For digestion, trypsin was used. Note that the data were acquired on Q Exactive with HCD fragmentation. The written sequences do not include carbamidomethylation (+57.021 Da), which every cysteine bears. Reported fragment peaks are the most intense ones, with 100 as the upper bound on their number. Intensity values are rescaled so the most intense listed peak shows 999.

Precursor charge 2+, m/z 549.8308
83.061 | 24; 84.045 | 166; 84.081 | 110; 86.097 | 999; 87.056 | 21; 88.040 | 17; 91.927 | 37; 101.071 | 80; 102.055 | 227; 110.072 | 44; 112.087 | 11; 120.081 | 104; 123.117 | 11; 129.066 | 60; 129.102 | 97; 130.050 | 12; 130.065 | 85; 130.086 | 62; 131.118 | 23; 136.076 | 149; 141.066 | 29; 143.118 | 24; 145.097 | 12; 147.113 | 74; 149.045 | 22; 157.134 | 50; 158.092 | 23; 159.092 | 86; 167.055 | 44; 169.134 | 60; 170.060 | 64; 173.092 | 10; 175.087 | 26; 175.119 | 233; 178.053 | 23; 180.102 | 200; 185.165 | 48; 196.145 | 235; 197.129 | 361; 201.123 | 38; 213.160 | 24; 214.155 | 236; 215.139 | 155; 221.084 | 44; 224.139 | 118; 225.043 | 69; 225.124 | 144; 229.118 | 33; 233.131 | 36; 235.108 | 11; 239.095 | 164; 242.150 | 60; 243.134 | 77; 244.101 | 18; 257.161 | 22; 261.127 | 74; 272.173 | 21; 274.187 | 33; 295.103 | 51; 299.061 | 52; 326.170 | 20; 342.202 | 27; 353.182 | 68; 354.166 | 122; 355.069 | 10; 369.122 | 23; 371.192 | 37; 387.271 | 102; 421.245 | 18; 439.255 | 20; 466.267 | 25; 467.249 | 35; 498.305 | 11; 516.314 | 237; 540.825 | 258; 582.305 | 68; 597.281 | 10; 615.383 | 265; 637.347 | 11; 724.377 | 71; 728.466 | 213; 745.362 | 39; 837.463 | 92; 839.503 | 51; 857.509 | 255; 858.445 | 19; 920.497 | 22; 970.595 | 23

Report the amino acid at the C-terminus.
The residue is arginine (R).

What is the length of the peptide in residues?
The peptide has 9 residues.

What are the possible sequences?
QLELVELVR
Estimated confidence: firm

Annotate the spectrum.
Imm-E-H2O at 84.045; Imm-L/I at 86.097; a1 at 101.071; Imm-E at 102.055; Imm-R-NH3 at 112.087; y1-NH3 at 158.092; y1 at 175.119; internal LV-CO at 185.165; internal VE-CO at 201.123; internal LV at 213.160; a2 at 214.155; internal LE-CO at 215.139; b2-H2O at 224.139; b2-NH3 at 225.124; internal VE at 229.118; b2 at 242.150; internal LE at 243.134; y2-NH3 at 257.161; y2 at 274.187; internal ELV at 342.202; b3-H2O at 353.182; b3-NH3 at 354.166; b3 at 371.192; y3 at 387.271; b4-H2O at 466.267; b4-NH3 at 467.249; y4-H2O at 498.305; y4 at 516.314; precursor-H2O++ at 540.825; y5 at 615.383; y6 at 728.466; y7-H2O at 839.503; y7 at 857.509; y8 at 970.595

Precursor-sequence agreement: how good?
Taking 549.8295 as the calculated m/z, the error equals +2.4 ppm.

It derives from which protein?
Transcriptional regulator, GntR family (Cthe_3159, A3DK75, Acetivibrio thermocellus), residues 61 to 69.

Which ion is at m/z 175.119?
For m/z 175.119, the assignment is y1: the last residue (R), charge 1+.